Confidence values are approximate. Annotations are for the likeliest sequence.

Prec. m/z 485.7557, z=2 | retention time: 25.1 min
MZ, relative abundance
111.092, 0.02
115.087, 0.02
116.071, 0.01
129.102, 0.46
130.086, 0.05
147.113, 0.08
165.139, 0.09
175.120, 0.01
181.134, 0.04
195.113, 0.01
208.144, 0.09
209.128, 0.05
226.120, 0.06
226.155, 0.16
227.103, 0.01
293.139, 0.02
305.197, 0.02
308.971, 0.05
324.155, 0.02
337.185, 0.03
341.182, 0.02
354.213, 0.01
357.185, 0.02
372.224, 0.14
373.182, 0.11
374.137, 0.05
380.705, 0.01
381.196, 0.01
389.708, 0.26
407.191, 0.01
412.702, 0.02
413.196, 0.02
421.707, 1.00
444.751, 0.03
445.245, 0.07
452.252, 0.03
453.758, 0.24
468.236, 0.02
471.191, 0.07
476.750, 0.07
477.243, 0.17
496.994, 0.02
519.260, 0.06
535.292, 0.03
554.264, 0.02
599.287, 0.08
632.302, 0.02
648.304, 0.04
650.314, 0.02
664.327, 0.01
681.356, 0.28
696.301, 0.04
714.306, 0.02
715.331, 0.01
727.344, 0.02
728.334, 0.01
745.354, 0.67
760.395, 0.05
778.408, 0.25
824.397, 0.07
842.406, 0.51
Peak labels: [(147.11, "y1+ +K"), (372.22, "y3+ +PQ"), (519.26, "y4+ +M[Oxidation]"), (648.30, "y5+ +E"), (745.35, "y6+ +P"), (373.18, "y6++"), (842.41, "y7+ +P"), (421.71, "y7++"), (226.16, "b2+ +KP"), (452.25, "b4+ +PE"), (599.29, "b5+ +M[Oxidation]"), (824.40, "b7+ +PQ"), (412.70, "b7++"), (129.10, "y1-H2O+"), (130.09, "y1-NH3+"), (354.21, "y3-H2O+"), (681.36, "y6-CH4SO+"), (727.34, "y6-H2O+"), (728.33, "y6-NH3+"), (341.18, "y6-CH4SO++"), (778.41, "y7-CH4SO+"), (389.71, "y7-CH4SO++"), (413.20, "y7-NH3++"), (208.14, "b2-H2O+"), (209.13, "b2-NH3+"), (305.20, "b3-H2O+"), (535.29, "b5-CH4SO+"), (760.40, "b7-CH4SO+"), (453.76, "precursor-CH4SO++"), (476.75, "precursor-H2O++"), (477.24, "precursor-NH3++"), (195.11, "int. PP"), (226.12, "int. PQ"), (227.10, "int. PE"), (324.16, "int. PPE"), (374.14, "int. PEM[Oxidation]"), (471.19, "int. PPEM[Oxidation]"), (696.30, "int. PPEM[Oxidation]PQ")]
Proposed sequence: KPPEM[Oxidation]PQK
Confidence: 99%
Lower-ranked matches: nothing close
Monoisotopic mass: 969.4954 Da; Precursor mass error: +1.5 ppm; Share of listed intensity explained: 90%; Bond coverage: 6 of 7; Taxon: Homo sapiens

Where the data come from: Sampled organism(s): Homo sapiens. Acquired with HCD fragmentation.